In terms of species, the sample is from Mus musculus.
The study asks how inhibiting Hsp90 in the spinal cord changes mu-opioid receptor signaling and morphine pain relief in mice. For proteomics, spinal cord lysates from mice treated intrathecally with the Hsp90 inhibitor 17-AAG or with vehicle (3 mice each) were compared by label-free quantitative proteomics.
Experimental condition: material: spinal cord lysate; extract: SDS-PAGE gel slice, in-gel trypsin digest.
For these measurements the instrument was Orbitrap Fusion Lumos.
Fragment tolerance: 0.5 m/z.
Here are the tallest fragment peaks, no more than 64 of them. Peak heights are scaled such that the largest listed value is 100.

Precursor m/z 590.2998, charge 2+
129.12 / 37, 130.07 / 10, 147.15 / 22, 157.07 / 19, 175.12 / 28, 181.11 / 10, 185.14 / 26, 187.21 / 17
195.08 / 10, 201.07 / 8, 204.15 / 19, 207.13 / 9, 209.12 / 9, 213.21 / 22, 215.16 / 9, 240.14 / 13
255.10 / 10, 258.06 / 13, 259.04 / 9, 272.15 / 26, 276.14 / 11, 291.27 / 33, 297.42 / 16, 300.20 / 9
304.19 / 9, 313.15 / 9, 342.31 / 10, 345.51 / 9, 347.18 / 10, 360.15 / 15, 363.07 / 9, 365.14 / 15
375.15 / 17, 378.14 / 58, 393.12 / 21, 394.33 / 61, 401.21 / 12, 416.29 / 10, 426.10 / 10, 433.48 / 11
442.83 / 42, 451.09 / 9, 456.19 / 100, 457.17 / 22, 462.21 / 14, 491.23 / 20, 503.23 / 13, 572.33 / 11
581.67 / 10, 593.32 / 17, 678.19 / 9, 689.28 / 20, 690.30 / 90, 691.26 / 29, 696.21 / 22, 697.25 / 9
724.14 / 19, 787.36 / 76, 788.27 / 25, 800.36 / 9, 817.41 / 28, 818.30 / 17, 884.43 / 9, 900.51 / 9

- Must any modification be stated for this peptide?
  Yes, modified as follows: cyclisation to pyroglutamate on the N-terminus.

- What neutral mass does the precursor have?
  Take the m/z, subtract 1.00728, multiply what remains by 2, and you get 1178.585 Da.

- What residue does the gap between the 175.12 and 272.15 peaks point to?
  Peak-to-peak difference 97.03; matches proline (P), residue mass 97.05.

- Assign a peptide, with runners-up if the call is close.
  [Gln->pyro-Glu]-QPSPPPHPSPR
ID confidence: confident

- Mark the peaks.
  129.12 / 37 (none), 130.07 / 10 (none), 147.15 / 22 (none), 157.07 / 19 (y_1-H2O), 175.12 / 28 (y_1), 181.11 / 10 (a_2), 185.14 / 26 (none), 187.21 / 17 (none)
195.08 / 10 (none), 201.07 / 8 (none), 204.15 / 19 (none), 207.13 / 9 (none), 209.12 / 9 (b_2), 213.21 / 22 (none), 215.16 / 9 (none), 240.14 / 13 (none)
255.10 / 10 (y_2-NH3), 258.06 / 13 (none), 259.04 / 9 (none), 272.15 / 26 (y_2), 276.14 / 11 (none), 291.27 / 33 (none), 297.42 / 16 (none), 300.20 / 9 (none)
304.19 / 9 (none), 313.15 / 9 (none), 342.31 / 10 (none), 345.51 / 9 (none), 347.18 / 10 (none), 360.15 / 15 (none), 363.07 / 9 (none), 365.14 / 15 (a_4)
375.15 / 17 (b_4-H2O), 378.14 / 58 (none), 393.12 / 21 (b_4), 394.33 / 61 (y_7++), 401.21 / 12 (none), 416.29 / 10 (none), 426.10 / 10 (none), 433.48 / 11 (none)
442.83 / 42 (y_8++), 451.09 / 9 (none), 456.19 / 100 (y_4), 457.17 / 22 (y_4 M+1), 462.21 / 14 (none), 491.23 / 20 (none), 503.23 / 13 (none), 572.33 / 11 (none)
581.67 / 10 (none), 593.32 / 17 (y_5), 678.19 / 9 (none), 689.28 / 20 (none), 690.30 / 90 (y_6), 691.26 / 29 (y_6 M+1), 696.21 / 22 (none), 697.25 / 9 (none)
724.14 / 19 (none), 787.36 / 76 (y_7), 788.27 / 25 (y_7 M+1), 800.36 / 9 (none), 817.41 / 28 (none), 818.30 / 17 (none), 884.43 / 9 (y_8), 900.51 / 9 (none)